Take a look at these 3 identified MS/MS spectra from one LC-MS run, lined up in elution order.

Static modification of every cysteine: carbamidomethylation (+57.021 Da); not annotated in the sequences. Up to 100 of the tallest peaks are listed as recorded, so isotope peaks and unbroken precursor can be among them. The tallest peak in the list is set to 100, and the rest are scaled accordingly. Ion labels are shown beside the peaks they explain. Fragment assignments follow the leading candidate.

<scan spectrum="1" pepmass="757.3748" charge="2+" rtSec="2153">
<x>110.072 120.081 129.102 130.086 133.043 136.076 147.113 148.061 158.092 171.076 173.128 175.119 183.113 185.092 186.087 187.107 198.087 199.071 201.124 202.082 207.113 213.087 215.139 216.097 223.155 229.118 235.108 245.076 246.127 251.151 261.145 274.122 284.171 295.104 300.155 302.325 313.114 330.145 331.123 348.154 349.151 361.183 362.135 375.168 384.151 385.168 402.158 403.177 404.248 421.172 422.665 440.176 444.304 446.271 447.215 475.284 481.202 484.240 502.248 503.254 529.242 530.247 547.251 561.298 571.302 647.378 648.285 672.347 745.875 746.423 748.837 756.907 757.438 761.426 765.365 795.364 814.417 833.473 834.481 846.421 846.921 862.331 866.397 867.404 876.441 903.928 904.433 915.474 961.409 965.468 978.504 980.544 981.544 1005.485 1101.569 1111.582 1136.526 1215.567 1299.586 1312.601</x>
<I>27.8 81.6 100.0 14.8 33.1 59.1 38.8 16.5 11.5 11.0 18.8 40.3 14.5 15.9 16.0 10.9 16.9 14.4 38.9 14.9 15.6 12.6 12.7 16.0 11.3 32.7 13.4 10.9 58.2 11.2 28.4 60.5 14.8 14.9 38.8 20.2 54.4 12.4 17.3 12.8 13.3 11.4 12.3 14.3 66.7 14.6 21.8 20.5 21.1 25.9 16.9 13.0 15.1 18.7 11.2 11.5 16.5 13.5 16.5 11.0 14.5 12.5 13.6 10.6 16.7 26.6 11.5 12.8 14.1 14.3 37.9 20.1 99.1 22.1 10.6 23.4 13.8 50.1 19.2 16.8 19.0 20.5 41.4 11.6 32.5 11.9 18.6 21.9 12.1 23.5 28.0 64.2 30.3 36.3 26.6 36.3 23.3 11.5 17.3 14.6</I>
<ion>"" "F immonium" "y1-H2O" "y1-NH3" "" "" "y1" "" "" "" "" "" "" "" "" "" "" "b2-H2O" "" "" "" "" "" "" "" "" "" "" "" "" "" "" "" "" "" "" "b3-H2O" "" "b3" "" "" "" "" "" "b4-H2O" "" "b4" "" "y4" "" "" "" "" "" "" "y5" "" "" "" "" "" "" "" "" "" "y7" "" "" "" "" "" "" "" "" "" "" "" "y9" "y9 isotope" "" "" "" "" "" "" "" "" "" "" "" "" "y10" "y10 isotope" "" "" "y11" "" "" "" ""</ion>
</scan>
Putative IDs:
1) ESNAMFSVTAASAVK via the M+1 peak (confident, 98%)

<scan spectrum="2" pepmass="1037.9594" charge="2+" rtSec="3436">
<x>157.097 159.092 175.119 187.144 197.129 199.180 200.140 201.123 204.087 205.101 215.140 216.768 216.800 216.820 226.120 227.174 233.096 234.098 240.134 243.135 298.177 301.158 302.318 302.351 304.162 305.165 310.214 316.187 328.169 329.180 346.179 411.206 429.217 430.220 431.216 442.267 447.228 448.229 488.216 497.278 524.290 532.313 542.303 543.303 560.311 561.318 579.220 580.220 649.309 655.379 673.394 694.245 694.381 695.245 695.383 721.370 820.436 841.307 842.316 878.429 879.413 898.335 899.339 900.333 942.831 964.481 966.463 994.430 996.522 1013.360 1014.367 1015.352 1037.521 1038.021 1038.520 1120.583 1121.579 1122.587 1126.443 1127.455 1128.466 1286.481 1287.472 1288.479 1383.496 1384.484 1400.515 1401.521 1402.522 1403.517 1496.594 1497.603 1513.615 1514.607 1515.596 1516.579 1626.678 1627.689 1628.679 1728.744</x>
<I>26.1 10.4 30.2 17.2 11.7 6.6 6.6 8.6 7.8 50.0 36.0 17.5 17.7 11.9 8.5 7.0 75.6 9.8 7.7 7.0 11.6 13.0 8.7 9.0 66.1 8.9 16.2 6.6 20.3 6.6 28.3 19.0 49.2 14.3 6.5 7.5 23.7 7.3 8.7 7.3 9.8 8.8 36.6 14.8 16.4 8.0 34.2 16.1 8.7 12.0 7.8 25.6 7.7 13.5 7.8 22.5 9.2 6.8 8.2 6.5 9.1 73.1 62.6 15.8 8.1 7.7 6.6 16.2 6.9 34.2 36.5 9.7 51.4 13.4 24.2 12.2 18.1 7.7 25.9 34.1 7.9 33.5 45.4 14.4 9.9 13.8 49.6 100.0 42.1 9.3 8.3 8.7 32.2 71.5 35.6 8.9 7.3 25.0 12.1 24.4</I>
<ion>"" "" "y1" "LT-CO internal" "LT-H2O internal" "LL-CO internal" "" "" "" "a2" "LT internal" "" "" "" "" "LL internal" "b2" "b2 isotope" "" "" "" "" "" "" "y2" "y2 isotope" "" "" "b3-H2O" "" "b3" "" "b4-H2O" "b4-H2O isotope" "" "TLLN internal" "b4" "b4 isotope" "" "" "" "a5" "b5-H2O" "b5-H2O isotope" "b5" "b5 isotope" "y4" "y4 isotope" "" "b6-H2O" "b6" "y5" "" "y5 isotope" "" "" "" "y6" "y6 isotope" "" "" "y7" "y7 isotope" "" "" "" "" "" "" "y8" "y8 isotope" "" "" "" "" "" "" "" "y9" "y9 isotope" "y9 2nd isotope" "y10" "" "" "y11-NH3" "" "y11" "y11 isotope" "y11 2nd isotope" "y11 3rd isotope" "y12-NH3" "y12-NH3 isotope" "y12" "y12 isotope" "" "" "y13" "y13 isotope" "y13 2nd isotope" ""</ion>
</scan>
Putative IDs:
1) TMLTLLNCLDGFDCDER via the M+2 peak (probable, 95%)

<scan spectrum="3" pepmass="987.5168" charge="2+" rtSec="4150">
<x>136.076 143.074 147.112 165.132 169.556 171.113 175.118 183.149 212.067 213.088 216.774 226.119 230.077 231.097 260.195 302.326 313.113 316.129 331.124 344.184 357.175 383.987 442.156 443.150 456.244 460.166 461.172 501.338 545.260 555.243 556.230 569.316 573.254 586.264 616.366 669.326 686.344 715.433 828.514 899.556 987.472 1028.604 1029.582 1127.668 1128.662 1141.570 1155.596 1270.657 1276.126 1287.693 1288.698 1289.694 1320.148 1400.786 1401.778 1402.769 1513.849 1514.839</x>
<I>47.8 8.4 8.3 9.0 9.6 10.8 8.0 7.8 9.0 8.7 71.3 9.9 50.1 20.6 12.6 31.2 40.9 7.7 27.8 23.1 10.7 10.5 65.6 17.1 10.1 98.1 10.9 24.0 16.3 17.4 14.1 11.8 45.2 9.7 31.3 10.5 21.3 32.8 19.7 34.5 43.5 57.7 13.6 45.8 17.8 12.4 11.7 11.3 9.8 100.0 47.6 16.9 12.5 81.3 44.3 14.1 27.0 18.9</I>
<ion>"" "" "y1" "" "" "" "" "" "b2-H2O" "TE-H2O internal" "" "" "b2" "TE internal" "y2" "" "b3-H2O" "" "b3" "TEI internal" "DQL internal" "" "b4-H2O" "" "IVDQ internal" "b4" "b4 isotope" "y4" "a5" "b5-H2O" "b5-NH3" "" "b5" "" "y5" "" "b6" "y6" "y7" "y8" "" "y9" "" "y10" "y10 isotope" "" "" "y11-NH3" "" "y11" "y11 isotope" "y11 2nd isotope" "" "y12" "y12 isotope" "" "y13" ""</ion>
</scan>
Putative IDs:
1) NDTEILCVEAIVDQLLK via the M+1 peak (confident, 99%)

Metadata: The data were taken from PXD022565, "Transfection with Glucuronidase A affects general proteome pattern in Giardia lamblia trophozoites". Source species: Giardia duodenalis assemblage B. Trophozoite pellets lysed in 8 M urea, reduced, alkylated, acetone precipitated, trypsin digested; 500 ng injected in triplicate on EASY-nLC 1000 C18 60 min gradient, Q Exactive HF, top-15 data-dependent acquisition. Experimental condition: strain: WBC6; material: trophozoites; genotype: wild type (untransfected); medium: modified TYI-S-33. Cleaved with trypsin. The spectra come from Q Exactive HF, and fragmentation was by HCD.